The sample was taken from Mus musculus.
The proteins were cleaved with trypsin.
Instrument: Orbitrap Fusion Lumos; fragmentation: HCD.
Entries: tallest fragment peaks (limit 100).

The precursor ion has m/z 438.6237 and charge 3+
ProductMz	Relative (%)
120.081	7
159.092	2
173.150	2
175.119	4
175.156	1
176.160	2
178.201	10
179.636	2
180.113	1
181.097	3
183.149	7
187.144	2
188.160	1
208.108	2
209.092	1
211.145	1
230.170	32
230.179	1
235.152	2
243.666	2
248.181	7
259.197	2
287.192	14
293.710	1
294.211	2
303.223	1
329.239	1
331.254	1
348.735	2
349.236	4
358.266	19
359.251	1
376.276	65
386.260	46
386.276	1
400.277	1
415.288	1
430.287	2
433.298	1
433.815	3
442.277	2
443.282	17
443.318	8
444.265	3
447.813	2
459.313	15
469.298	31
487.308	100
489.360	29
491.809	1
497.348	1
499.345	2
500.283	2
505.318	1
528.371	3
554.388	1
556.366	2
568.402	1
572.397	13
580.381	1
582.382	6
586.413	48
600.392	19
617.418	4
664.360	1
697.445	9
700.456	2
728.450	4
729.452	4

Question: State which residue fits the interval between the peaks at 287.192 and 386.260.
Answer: Between the peaks lies a gap of 99.068, matching valine (V), for which the residue mass is 99.068.

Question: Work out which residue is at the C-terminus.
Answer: Lysine, written K.

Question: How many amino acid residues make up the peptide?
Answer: Length: 8 residues.

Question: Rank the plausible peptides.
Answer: [+229.1629]-GVTIQPLK[+229.1629]
Probability: 99%

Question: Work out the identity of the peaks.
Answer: int PL-CO at 183.149; int PL at 211.145; cleaved tag at 230.170; a1 at 259.197; b1 at 287.192; y3 2+ at 293.710; a2 at 358.266; y1-NH3 at 359.251; y1 at 376.276; b2 at 386.260; a3 at 459.313; b3-H2O at 469.298; b3 at 487.308; y2 at 489.360; y3-H2O at 568.402; a4 at 572.397; b4-H2O at 582.382; y3 at 586.413; b4 at 600.392; y4-NH3 at 697.445; a5 at 700.456; b5 at 728.450

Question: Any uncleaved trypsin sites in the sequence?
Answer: Missed sites: 0.

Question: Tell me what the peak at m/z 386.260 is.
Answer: m/z 386.260 is b2: the first 2 residues (GV), charge 1+.